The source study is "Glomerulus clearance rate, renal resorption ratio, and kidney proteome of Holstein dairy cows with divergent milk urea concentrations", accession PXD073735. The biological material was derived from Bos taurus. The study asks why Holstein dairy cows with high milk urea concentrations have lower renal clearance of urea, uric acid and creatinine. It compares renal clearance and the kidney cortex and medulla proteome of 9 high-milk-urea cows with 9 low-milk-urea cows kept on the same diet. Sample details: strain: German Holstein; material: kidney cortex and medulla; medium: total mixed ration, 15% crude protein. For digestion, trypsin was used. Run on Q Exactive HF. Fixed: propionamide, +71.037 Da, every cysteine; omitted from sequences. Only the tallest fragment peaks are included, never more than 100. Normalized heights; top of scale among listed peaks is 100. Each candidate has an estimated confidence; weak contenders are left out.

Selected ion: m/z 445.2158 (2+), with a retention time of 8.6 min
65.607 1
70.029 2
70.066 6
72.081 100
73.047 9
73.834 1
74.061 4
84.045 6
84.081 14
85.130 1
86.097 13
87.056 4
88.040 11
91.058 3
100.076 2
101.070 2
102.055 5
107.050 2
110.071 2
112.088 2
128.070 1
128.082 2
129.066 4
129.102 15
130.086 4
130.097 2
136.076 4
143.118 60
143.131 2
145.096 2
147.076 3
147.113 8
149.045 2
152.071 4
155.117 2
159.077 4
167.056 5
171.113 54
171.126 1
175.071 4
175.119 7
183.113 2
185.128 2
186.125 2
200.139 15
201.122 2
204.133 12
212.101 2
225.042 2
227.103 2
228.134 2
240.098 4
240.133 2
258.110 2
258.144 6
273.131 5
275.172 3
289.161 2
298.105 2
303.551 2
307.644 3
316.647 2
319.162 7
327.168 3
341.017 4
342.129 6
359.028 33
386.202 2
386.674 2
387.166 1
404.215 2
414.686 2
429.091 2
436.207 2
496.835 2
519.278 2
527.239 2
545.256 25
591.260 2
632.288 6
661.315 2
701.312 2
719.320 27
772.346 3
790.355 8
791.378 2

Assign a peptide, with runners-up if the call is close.
- VASSPEDGK, probability 99%

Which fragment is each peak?
147.113: y(1); 204.133: y(2); 319.162: y(3); 545.256: y(5); 273.131: y(5)++; 632.288: y(6); 316.647: y(6)++; 719.320: y(7); 790.355: y(8); 171.113: b(2); 258.144: b(3); 129.102: y(1)-H2O; 130.086: y(1)-NH3; 186.125: y(2)-H2O; 307.644: y(6)-H2O++; 701.312: y(7)-H2O; 772.346: y(8)-H2O; 386.674: y(8)-H2O++; 387.166: y(8)-NH3++; 240.133: b(3)-H2O; 327.168: b(4)-H2O; 143.118: a(2); 436.207: parent-H2O++; 147.076: int. SS-CO; 159.077: int. AS; 175.071: int. SS; 227.103: int. PE; 342.129: int. PED; 70.066: imm. P; 72.081: imm. V; 84.045: imm. E-H2O; 84.081: imm. K-NH3; 88.040: imm. D; 102.055: imm. E

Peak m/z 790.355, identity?
The peak at m/z 790.355 is y(8): the last 8 residues (ASSPEDGK), charge 1+.